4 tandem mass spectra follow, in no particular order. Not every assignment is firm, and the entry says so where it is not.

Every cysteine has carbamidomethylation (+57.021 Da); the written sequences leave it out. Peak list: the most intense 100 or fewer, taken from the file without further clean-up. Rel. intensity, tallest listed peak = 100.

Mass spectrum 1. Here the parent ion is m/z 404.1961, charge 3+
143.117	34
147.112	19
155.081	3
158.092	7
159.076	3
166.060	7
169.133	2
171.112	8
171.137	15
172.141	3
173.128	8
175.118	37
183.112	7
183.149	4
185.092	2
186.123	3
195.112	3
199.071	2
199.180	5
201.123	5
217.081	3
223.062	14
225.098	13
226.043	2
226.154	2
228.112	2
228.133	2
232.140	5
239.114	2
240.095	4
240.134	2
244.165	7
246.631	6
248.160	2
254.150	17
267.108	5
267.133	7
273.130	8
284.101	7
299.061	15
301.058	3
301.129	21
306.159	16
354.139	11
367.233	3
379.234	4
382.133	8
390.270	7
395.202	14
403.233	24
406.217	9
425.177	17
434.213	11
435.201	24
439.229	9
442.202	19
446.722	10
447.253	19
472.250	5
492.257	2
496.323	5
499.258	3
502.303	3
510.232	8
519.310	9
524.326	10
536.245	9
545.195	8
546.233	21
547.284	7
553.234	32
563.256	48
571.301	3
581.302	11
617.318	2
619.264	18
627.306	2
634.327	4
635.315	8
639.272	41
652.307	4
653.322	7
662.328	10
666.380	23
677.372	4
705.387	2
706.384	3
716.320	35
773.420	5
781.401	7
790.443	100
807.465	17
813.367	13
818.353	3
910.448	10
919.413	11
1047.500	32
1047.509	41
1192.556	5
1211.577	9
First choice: YHEDFEK[+14.0157]TK, very weak, 35%; none of these, moderate, 65%
Assigned peaks: 1047.509 (y8), 666.380 (y5), 301.129 (b2), 147.112 (y1), 910.448 (y7), 446.722 (y7-H2O++), 519.310 (y4), 273.130 (a2), 545.195 (b4), 390.270 (y3), 781.401 (y6), 248.160 (y2)

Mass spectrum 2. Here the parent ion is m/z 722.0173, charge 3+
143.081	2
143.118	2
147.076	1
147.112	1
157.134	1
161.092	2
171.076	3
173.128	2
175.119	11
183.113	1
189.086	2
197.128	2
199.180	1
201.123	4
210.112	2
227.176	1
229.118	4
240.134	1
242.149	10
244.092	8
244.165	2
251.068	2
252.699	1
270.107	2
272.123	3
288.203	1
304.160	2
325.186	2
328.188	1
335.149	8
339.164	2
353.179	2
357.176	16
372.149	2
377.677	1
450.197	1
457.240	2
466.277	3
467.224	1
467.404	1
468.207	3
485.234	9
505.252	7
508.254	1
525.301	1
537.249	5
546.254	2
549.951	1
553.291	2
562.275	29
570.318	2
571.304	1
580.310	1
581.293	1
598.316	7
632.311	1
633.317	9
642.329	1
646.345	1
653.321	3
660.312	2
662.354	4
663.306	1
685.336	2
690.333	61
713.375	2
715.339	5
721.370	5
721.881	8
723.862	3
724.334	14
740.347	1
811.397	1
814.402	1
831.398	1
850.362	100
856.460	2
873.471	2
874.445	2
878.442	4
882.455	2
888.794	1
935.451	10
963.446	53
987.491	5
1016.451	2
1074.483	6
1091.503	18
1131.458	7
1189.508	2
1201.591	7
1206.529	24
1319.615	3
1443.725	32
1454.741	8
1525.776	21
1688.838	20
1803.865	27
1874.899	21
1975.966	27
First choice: TSTADYAMFK[+14.0157]VGPEADKYR, strong, 85%; none of these, very weak, 15%
Assigned peaks: 1975.966 (y17), 1803.865 (y15), 1525.776 (y13), 1874.899 (y16), 1688.838 (y14), 175.119 (y1), 935.451 (y8), 1454.741 (y12), 662.354 (y11++), 878.442 (y7), 466.277 (y3), 171.076 (b2-H2O), 272.123 (b3-H2O), 161.092 (a2), 189.086 (b2), 580.310 (y10-NH3++)

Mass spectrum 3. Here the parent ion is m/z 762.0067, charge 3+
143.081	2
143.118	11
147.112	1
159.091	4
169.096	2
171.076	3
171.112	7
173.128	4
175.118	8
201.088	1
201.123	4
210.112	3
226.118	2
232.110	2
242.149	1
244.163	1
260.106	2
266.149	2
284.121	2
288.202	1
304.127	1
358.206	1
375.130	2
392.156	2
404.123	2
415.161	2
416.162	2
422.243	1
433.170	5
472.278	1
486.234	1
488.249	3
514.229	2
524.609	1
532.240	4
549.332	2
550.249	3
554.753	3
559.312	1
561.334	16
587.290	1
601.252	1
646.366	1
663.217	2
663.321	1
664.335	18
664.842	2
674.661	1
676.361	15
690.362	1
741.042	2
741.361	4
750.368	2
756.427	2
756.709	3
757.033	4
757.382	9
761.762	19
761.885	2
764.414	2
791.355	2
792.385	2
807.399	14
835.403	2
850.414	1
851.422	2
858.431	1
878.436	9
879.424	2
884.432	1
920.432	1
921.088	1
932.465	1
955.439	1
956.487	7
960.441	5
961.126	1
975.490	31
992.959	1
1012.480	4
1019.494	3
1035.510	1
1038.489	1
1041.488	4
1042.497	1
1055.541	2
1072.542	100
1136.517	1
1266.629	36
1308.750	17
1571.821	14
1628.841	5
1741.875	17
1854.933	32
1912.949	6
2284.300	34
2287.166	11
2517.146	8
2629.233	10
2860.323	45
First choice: EGYTVCVDCQPPAMN[+0.9840]SVSLR, strong, 90%
Assigned peaks: 1072.542 (y10), 975.490 (y9), 561.334 (y5), 676.361 (y6), 807.399 (y7), 878.436 (y8), 175.118 (y1), 433.170 (b4-H2O), 532.240 (b5-H2O), 550.249 (b5), 488.249 (y9++), 375.130 (int CVD), 266.149 (int PPA), 404.123 (int DCQ), 415.161 (int PAMN[+0.9840]), 358.206 (y3-NH3), 288.202 (y2)

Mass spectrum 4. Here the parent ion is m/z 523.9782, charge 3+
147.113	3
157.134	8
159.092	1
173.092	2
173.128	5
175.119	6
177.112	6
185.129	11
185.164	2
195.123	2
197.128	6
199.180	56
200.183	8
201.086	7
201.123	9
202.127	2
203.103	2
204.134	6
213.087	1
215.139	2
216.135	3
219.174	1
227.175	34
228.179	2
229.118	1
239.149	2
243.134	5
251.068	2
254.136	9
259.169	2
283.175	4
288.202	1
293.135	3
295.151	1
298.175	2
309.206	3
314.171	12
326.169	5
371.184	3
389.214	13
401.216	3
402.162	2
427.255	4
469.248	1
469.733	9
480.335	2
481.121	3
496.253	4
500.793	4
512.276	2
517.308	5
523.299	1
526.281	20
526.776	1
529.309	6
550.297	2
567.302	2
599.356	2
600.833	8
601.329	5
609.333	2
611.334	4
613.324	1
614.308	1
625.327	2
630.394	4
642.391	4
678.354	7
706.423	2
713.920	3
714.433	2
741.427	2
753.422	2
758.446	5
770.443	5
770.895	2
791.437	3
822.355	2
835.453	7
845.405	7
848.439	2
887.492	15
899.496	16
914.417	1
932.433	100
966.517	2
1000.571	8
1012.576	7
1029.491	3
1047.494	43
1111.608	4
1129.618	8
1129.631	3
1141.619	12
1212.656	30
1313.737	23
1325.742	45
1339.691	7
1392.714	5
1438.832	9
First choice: unidentified

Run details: Organism(s): Homo sapiens. The proteins underwent trypsin digestion. Analysis was carried out on Q Exactive.